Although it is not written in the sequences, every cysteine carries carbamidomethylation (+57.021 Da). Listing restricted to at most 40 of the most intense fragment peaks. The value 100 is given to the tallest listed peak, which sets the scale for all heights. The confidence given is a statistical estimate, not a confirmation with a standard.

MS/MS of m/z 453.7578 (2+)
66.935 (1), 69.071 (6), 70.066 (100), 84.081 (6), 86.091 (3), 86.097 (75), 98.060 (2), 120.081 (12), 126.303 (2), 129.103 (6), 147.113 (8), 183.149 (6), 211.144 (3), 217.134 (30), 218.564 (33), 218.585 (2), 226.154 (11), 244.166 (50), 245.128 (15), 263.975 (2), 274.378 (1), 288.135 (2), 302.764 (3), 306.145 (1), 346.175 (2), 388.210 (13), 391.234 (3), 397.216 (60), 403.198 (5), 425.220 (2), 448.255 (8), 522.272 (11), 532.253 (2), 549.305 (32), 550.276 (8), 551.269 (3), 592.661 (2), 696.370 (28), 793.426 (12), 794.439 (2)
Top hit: IPFTGFPK
Est. probability: 99%
Mods: none | Monoisotopic mass: 905.5011 Da | Precursor mass error: -0.0 ppm | From protein: Bent, isoform F (bt, D1YSG0) | Taxon: Drosophila melanogaster | Residues the ladder does not order: none
Annotated peaks: 70.066 -> immonium P | 84.081 -> immonium K-NH3 | 86.097 -> immonium L/I | 120.081 -> immonium F | 129.103 -> y1-H2O | 147.113 -> y1 | 183.149 -> a2 | 211.144 -> b2 | 217.134 -> internal PF-CO | 226.154 -> y2-H2O | 244.166 -> y2 | 245.128 -> internal PF | 288.135 -> internal FTG-H2O | 306.145 -> internal FTG | 346.175 -> internal PFT | 388.210 -> y7-H2O^2 | 391.234 -> y3 | 397.216 -> y7^2 | 403.198 -> internal PFTG | 448.255 -> y4 | 549.305 -> y5 | 696.370 -> y6 | 793.426 -> y7

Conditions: The analysed material came from Drosophila melanogaster. Experimental condition: material: flight muscle. Digested with trypsin. Run on Q Exactive HF, fragmented with HCD.